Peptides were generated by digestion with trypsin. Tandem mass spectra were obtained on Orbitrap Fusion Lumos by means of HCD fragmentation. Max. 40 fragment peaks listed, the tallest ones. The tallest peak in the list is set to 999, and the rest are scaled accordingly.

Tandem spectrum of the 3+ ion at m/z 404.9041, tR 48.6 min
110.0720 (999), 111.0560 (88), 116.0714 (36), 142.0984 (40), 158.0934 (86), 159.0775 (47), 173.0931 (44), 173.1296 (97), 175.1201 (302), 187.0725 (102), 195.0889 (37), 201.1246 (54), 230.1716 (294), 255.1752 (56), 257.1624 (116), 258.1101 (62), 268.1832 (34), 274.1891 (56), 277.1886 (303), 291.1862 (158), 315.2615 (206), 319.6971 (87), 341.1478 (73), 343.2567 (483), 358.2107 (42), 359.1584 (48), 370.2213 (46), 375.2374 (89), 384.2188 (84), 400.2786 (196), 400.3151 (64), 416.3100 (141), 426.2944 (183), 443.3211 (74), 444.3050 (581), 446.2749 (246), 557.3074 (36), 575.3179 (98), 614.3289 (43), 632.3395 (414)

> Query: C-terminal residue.
Arginine (R)

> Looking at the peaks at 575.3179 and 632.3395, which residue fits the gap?
Observed 57.0216, residue mass 57.0215, matched to glycine (G).

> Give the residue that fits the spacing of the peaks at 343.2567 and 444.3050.
Here the gap is 101.0483, a match for threonine (T) with its residue mass of 101.0477.

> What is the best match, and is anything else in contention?
#1 [+229.1629]-LTHGQ[+0.9840]ATVR (99%)

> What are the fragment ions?
immonium H 110.07, y1-NH3 158.09, int GQ[+0.9840]-CO 159.08, int AT 173.09, int TV-CO 173.13, y1 175.12, int GQ[+0.9840] 187.07, int HG 195.09, int TV 201.12, cleaved tag 230.17, y2-NH3 257.16, int GQ[+0.9840]A 258.11, y2 274.19, b3 2+ 291.19, a1 315.26, b4 2+ 319.70, b1 343.26, y3-NH3 358.21, int GQ[+0.9840]AT 359.16, y3 375.24, b5 2+ 384.22, a2 416.31, b2-H2O 426.29, b2 444.31, y4 446.27, y5-H2O 557.31, y5 575.32, y6-H2O 614.33, y6 632.34

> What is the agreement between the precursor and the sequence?
Theoretical m/z 404.9015; mass error +6.5 ppm.

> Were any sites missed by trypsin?
Missed cleavages: none.

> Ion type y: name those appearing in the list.
y1, y2, y3, y4, y5 and y6.